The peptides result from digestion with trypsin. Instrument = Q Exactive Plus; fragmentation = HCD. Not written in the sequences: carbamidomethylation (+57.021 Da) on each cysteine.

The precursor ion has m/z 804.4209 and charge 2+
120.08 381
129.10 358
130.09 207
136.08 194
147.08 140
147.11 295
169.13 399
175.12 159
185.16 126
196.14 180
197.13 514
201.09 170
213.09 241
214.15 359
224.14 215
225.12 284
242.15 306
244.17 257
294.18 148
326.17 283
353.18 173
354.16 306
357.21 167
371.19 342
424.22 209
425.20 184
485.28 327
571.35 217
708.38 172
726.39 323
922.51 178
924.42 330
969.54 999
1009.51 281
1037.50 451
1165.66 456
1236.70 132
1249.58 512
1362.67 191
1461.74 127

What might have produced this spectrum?
REAEYFQLPDLVK
P(correct): 90%

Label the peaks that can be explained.
y1 at 147.11, y5 at 571.35, y12^2 at 726.39, b7 at 924.42, b8 at 1037.50, b10 at 1249.58, b11 at 1362.67, b12 at 1461.74, y1-18 at 129.10, y1-17 at 130.09, a8 at 1009.51, int(LPD) at 326.17, immonium F at 120.08, immonium Y at 136.08
Another precursor seems to contribute: QLEAPVPPVMTSLPK, charge 2, m/z 803.95; its peaks: b2 at 242.15, y2 at 244.17, b3 at 371.19, y9 at 969.54, y11 at 1165.66, y12 at 1236.70